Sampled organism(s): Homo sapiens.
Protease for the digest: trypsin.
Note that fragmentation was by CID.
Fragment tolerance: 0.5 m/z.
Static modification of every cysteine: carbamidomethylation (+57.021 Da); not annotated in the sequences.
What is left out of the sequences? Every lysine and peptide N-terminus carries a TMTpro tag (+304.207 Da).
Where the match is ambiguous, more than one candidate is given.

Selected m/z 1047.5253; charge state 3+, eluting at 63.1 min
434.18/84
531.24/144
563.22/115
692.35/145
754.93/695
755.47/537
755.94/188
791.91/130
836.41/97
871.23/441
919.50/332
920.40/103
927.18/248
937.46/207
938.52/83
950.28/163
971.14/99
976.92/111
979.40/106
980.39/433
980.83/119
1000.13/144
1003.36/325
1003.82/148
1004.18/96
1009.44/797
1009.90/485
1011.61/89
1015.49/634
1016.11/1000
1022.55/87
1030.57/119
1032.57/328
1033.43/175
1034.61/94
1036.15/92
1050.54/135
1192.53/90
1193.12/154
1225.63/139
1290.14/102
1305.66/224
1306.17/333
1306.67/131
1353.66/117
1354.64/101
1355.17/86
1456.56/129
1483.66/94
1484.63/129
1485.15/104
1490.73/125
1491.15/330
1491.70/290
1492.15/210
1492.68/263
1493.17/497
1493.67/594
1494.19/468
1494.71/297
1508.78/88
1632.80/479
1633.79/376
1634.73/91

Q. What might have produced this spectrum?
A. EEEGSTIPIQEDYRKPEPACSP
Posterior probability: 99%

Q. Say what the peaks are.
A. y5 = 531.24; y10 = 1508.78; y10++ = 754.93; y20++ = 1290.14; b2 = 563.22; b3 = 692.35; b5 = 836.41; b6 = 937.46; b7 = 1050.54; b12 = 1632.80; b14++ = 976.92; b15++ = 1193.12; b17++ = 1306.17; b17+++ = 871.23; b19+++ = 927.18; b20+++ = 980.39; b21+++ = 1009.44; y10-H2O = 1490.73; y10-NH3 = 1491.70; b6-H2O = 919.50; b7-H2O = 1032.57; a7 = 1022.55; y4 or b1 = 434.18; b6-H2O 13C = 920.40; b6 13C = 938.52; b7-H2O 13C = 1033.43; b12 13C = 1633.79